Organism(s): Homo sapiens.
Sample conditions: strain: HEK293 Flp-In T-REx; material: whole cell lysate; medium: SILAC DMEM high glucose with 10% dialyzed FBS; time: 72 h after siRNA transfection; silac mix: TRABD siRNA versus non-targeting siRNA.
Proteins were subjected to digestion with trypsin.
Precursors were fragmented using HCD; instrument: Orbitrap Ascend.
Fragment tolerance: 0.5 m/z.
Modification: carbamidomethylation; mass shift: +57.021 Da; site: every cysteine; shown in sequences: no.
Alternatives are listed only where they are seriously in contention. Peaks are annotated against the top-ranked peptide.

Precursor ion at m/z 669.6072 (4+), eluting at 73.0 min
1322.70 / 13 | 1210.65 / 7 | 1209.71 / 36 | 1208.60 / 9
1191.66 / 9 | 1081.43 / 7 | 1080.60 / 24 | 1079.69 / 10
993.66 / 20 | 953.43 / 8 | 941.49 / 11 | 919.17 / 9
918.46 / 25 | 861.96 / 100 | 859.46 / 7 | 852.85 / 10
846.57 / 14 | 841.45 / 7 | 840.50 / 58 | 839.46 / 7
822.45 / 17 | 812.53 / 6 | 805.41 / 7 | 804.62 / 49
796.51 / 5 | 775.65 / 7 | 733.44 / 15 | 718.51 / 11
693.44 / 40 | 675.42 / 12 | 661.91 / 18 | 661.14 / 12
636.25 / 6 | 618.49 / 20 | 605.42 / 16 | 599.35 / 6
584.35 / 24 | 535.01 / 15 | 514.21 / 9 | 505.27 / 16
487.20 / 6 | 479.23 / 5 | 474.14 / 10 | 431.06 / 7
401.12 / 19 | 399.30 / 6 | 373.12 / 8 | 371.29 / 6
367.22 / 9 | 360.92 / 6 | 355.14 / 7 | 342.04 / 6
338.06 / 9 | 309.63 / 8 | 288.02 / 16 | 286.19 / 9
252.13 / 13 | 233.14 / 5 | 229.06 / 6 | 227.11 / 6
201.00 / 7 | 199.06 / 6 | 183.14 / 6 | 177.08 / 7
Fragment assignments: 252.13 is y2 +PK(+8.01); 505.27 is y4 +SR(+10.01); 618.49 is y5 +I; 733.44 is y6 +D; 846.57 is y7 +L; 993.66 is y8 +F; 1080.60 is y9 +S; 1209.71 is y10 +E; 605.42 is y10++; 1322.70 is y11 +I; 718.51 is y12++ +L; 804.62 is y14++ +GD; 861.96 is y15++ +D; 918.46 is y16++ +I; 367.22 is b3 +K(+8.01)TE; 636.25 is b6 +PAT; 693.44 is b7 +G; 840.50 is b8 +F; 953.43 is b9 +I; 535.01 is b10++ +D; 1191.66 is y10-H2O; 675.42 is b7-H2O; 822.45 is b8-H2O; 812.53 is a8; 661.91 is y11++ or y17+++; 841.45 is b8 iso1; 1081.43 is y9 iso1
Suggested sequence: K(+8.01)TEPATGFIDGDLIESFLDISR(+10.01)PK(+8.01) (prob. 99%)
PTMs: a heavy SILAC label on K1, a heavy SILAC label on R22 and a heavy SILAC label on K24
Elemental formula: C101[13C]18H189N21[15N]8O39
Monoisotopic mass: 2674.4064 Da
Precursor mass error: -2.5 ppm
Intensity explained: 65%
Bonds covered: 16 of 23
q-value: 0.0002
From protein: DNA damage-binding protein 1 (DDB1, Q16531)
Protein's organism: Homo sapiens
Order taken from the database: K1-E3, P4-T6, G11-D12, S21-R22, P23-K24